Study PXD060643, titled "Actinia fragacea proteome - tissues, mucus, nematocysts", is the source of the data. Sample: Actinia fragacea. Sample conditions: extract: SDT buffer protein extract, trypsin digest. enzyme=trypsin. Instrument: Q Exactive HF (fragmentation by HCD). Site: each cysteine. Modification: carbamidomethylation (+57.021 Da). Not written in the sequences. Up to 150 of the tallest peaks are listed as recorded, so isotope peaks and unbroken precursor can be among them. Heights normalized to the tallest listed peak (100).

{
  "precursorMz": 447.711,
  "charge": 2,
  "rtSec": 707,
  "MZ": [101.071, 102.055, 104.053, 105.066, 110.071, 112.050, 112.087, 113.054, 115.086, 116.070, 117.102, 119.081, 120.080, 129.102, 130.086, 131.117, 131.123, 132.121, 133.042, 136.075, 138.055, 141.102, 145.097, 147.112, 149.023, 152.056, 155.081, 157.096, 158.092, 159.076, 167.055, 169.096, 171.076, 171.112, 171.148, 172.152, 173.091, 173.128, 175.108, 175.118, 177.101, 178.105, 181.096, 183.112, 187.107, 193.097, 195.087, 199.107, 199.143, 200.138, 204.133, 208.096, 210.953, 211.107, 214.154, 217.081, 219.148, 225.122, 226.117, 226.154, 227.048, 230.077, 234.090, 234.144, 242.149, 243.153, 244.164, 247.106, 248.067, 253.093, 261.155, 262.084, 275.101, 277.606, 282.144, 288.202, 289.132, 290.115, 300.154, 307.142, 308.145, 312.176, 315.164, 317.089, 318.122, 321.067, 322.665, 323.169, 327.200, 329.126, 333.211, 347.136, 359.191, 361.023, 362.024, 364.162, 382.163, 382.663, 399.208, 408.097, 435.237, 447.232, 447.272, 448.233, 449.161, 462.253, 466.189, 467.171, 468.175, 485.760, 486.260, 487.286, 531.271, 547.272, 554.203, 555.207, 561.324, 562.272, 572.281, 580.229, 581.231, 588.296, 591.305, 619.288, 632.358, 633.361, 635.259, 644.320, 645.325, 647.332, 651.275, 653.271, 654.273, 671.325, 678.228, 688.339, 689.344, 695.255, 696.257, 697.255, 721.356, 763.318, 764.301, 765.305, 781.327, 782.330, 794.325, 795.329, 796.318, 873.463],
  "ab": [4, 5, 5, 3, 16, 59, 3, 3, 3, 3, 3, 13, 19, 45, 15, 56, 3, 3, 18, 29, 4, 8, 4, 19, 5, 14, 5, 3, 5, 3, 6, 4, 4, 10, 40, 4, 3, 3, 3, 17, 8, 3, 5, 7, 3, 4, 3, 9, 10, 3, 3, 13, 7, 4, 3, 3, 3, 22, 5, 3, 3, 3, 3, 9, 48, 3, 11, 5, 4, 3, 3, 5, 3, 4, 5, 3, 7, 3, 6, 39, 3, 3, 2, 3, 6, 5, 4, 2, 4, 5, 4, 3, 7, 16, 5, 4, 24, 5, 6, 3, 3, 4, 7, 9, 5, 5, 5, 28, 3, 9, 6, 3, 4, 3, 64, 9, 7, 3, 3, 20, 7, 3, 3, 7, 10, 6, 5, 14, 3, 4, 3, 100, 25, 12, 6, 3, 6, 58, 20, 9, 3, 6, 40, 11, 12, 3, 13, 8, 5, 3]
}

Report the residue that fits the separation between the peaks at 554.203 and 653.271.
A gap of 99.068 fits valine (V), residue mass 99.068.

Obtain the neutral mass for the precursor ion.
It is 893.407 Da, since (m/z − 1.00728) × 2 gives that value.

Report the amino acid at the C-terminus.
K, that is, lysine.

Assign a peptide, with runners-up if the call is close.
{"LQVSCCK": "very strong"}

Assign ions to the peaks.
147.112 [y1]; 307.142 [y2]; 467.171 [y3]; 554.203 [y4]; 277.606 [y4^2]; 653.271 [y5]; 781.327 [y6]; 242.149 [b2]; 129.102 [y1-H2O]; 130.086 [y1-NH3]; 289.132 [y2-H2O]; 290.115 [y2-NH3]; 449.161 [y3-H2O]; 635.259 [y5-H2O]; 763.318 [y6-H2O]; 764.301 [y6-NH3]; 382.163 [y6-H2O^2]; 225.122 [b2-NH3]; 214.154 [a2]; 315.164 [internal QVS]; 329.126 [internal VSC-H2O]; 347.136 [internal VSC]; 408.097 [internal SCC]; 101.071 [Imm-Q]; 133.042 [Imm-C(cam)]; 243.153 [b2 iso1]; 308.145 [y2 iso1]; 382.663 [y6-H2O^2 iso1]; 468.175 [y3 iso1]; 555.207 [y4 iso1]; 654.273 [y5 iso1]; 765.305 [y6-NH3 iso1]; 782.330 [y6 iso1]

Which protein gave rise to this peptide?
Nucleosome assembly protein 1-like 1 (LOC116308635, A0A6P8J4J7, Actinia tenebrosa), residues 71 to 77; it is shared, with other genes numbering 1.

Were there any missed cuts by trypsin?
No missed sites.